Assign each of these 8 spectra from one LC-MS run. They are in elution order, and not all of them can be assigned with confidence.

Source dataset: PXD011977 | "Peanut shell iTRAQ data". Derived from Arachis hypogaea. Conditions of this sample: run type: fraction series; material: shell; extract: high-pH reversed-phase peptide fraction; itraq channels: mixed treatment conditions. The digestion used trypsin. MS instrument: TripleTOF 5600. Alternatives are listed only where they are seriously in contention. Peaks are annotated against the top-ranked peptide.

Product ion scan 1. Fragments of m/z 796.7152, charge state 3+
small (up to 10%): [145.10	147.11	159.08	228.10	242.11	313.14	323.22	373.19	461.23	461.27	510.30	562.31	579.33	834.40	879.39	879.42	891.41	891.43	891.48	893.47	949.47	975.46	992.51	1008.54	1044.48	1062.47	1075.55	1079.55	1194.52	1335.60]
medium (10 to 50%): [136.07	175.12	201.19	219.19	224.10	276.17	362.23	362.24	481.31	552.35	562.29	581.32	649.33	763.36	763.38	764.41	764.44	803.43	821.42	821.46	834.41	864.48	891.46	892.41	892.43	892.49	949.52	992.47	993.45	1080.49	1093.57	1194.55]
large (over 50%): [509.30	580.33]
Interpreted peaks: b3 = 580.33 | b2 = 509.30 | y6 = 649.33 | a2 = 481.31 | b7 = 892.49 | b1 = 362.23 | b6-H2O = 803.43 | int(PSG-H2O) = 224.10 | y5 = 562.29 | b6 = 821.46 | a3 = 552.35 | y9 = 892.41 | b8 = 949.52 | y2 = 276.17 | b5 = 764.44 | b10 = 1093.57 | y11 = 1080.49 | y1 = 175.12 | y12 = 1194.55 | y10 = 993.45 | y11-H2O = 1062.47 | y3-NH3 = 373.19 | int(PSG) = 242.11 | int(GT) = 159.08 | y10-H2O = 975.46 | b10-H2O = 1075.55 | y14-NH3 = 1335.60
Best match: [iTRAQ8plex]-GFAPSGAGSGTNSTGAN[Deamidated]STANTR 0.70; alternatively [iTRAQ8plex]-GFAPSGAGSGTN[Deamidated]STGANSTANTR 0.20
Protein's organism: Arachis hypogaea

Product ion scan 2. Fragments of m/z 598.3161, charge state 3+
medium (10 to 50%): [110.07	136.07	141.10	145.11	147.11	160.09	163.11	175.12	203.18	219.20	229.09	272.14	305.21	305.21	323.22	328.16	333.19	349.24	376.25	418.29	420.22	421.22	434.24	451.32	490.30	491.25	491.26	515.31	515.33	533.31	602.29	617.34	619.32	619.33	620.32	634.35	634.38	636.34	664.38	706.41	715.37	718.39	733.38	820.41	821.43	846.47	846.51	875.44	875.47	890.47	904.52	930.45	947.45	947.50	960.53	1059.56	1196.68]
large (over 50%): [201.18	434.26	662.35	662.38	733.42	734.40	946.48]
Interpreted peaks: b1 = 434.26 | b4 = 733.42 | b3 = 662.38 | y10 = 946.48 | y6 isotope = 620.32 | y5 = 491.26 | b2 = 533.31 | y6-NH3 = 602.29 | b5 = 846.47 | y7 = 718.39 | y1 = 175.12 | y11 = 1059.56 | int(GGN) = 229.09 | y6 = 619.32 | tag ion = 305.21 | b7 = 960.53 | y4 = 420.22 | y3 = 333.19 | a3 = 634.38 | b2-H2O = 515.31
Best match: [iTRAQ8plex]-EVEAIGGNVQASASR picked at isotope +1 0.75; alternatively [iTRAQ8plex]-EVEAIGGN[Deamidated]VQASASR 0.10
Either deamidation, or the instrument picked a heavier isotope.
Protein's organism: Arachis hypogaea

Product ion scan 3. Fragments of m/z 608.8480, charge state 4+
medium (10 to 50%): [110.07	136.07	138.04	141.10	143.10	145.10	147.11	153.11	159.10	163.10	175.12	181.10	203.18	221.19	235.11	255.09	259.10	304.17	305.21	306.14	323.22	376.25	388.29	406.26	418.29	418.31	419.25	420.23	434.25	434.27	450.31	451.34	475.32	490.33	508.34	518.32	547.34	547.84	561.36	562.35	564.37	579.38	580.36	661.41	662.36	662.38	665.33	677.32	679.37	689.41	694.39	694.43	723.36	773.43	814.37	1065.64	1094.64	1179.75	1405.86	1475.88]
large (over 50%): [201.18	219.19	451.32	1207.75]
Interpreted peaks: y1 = 451.32 | b5 = 1207.75 | b1 = 434.25 | tag ion = 305.21 | y2-NH3 = 562.35 | b3 = 662.36 | b4++ = 547.84 | y2 = 579.38 | a5 = 1179.75 | y2-H2O = 561.36 | y3 = 694.39 | int(LDK[iTRAQ8plex]) = 661.41 | b7 = 1405.86 | b2 = 547.34 | b7-H2O++ = 694.43 | a1 = 406.26
Best match: [iTRAQ8plex]-ELDK[iTRAQ8plex]LPTAN[Deamidated]FDQK[iTRAQ8plex] 0.75; alternatively [iTRAQ8plex]-ELDK[iTRAQ8plex]LPTANFDQK[iTRAQ8plex] picked at isotope +1 0.15
Either deamidation, or the instrument picked a heavier isotope.

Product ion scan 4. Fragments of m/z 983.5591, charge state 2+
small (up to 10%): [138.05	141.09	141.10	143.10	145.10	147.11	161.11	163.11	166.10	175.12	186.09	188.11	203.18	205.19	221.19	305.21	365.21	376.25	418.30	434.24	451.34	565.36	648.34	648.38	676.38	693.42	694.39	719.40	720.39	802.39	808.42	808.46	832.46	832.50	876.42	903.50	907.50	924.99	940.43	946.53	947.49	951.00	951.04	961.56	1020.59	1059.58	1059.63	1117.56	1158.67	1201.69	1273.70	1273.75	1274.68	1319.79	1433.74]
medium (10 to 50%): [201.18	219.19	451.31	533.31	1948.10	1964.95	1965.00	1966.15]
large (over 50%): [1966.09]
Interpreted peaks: y1 = 451.31 | b2 = 533.31 | b1 = 418.30 | y3 = 693.42 | b6 = 946.53 | b7 = 1059.58 | b5 = 832.46 | y4 = 808.46 | y6 = 1020.59 | y2 = 565.36 | b8 = 1158.67 | b4 = 719.40 | y5 = 907.50 | y3-NH3 = 676.38 | b9 = 1273.70
Best match: [iTRAQ8plex]-LDDAINIVN[Deamidated]QNK[iTRAQ8plex] 0.99
Chemical formula: C71[13C]14H144N22[15N]2O28
Bonds covered: 10 of 11

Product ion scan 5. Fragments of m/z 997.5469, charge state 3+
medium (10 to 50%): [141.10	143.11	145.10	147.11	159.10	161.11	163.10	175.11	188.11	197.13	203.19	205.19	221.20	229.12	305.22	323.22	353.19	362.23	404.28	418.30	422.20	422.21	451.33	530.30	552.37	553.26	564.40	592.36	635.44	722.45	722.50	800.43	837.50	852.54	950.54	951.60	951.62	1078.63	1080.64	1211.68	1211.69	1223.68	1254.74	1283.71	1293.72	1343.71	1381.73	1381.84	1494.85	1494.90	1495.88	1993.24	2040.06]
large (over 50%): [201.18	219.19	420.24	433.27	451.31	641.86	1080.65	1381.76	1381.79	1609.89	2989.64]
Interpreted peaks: b6++ = 641.86 | y11 = 1381.76 | y1 = 451.31 | b1 = 420.24 | b4 = 1080.65 | b7 = 1381.79 | b9 = 1609.89 | y2 = 564.40 | b2 = 852.54 | b3 = 951.62 | y3 = 635.44 | b5 = 1211.69 | y5 = 837.50 | y17 = 2040.06 | y9 = 1223.68 | b8 = 1494.90
Best match: [iTRAQ8plex]-DK[iTRAQ8plex]VEMAVLN[Deamidated]SAGSELDSAIK[iTRAQ8plex] 0.80; alternatively [iTRAQ8plex]-DK[iTRAQ8plex]VEMAVLNSAGSELDSAIK[iTRAQ8plex] picked at isotope +1 0.15
Either deamidation, or the instrument picked a heavier isotope.

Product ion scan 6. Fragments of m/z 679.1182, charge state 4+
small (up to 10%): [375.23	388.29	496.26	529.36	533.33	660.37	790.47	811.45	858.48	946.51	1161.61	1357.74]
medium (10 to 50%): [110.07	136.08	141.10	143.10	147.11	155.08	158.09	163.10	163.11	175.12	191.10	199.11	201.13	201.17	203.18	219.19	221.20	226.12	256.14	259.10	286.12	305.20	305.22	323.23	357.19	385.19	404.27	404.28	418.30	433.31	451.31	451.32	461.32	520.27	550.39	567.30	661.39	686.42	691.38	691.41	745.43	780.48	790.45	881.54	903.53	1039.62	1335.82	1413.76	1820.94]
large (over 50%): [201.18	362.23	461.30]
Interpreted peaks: b2 = 461.30 | b1 = 362.23 | b4 = 686.42 | y1 = 175.12 | y1-NH3 = 158.09 | y9 = 1413.76 | y6 = 1039.62 | a2 = 433.31 | b11 = 1357.74
Best match: [iTRAQ8plex]-GVPQLLDASN[Deamidated]GMWSK[iTRAQ8plex]PTFR 0.60

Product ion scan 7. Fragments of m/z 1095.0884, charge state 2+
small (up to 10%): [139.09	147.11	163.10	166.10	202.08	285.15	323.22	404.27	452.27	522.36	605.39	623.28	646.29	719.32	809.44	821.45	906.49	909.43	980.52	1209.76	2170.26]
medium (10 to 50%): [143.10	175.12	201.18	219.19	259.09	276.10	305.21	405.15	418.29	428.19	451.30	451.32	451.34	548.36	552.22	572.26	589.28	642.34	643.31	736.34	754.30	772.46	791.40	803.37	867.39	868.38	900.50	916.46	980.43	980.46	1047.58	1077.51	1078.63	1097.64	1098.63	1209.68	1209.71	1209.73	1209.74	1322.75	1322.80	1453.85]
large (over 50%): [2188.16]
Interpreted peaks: y6 = 900.50 | y4 = 772.46 | y1 = 451.32 | y9 = 1209.71 | y10 = 1322.80 | b8 = 980.46 | y8-H2O = 1078.63 | b5 = 589.28 | b6 = 736.34 | b7 = 867.39 | y11 = 1453.85 | int(M[Oxidation]QEF) = 552.22 | b6-NH3 = 719.32
Best match: LAM[Oxidation]QEFMILPVGASSFK[iTRAQ8plex] 0.85
Chemical formula: C93[13C]7H161N22[15N]O27S2
Bonds covered: 7 of 16

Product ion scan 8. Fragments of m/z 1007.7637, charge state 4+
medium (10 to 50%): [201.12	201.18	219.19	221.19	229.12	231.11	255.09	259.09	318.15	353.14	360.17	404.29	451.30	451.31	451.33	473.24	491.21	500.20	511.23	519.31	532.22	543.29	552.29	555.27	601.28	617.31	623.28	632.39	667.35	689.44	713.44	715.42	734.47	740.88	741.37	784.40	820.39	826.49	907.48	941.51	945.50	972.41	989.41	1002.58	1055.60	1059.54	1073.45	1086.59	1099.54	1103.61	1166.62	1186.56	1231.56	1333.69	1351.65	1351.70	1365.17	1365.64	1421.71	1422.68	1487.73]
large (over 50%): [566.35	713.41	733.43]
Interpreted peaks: b4 = 733.43 | y2 = 566.35 | y3 = 713.41 | b8 = 1103.61 | b2 = 519.31 | b4-H2O = 715.42 | y1 = 451.31 | b3 = 632.39 | b6 = 945.50 | b23++ = 1365.17 | b1 = 404.29 | y5 = 941.51 | y4 = 826.49 | b24++ = 1421.71 | int(DL) = 229.12 | b10 = 1351.70 | b10-H2O = 1333.69 | int(DLML) = 473.24 | int(DLFD) = 491.21 | int(DL-CO) = 201.12
Best match: [iTRAQ8plex]-VDLTPDGTFTFSATAGAEDHLYDLMLDLFDK[iTRAQ8plex] picked at isotope +1 0.90
Chemical formula: C168[13C]14H276N40[15N]2O58S
Bonds covered: 14 of 30
Protein's organism: Arachis hypogaea